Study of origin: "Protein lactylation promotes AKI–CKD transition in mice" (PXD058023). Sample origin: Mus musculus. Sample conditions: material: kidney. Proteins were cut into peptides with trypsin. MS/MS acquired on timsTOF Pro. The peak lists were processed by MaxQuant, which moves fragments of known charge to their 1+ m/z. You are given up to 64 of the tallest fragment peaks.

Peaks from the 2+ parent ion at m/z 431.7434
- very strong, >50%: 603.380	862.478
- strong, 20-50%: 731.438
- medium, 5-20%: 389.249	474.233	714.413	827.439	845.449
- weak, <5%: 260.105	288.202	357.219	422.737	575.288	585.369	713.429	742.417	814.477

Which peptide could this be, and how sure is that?
MAGK[hydroxyisobutyryl]TLR
Estimated confidence: 90%
Also possible: none found

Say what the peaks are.
260.105,b3
288.202,y2
357.219,y6-H2O^2
389.249,y3
422.737,parent-H2O^2
474.233,b4
575.288,b5
585.369,y4-H2O
603.380,y4
713.429,y6-H2O
714.413,y6-NH3
731.438,y6
862.478,parent

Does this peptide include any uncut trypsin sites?
No missed sites.

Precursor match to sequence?
Since the calculated m/z is 431.7444, the error works out to -2.3 ppm.

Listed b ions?
b3, b4 and b5.

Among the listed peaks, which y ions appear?
y2, y3, y4 and y6.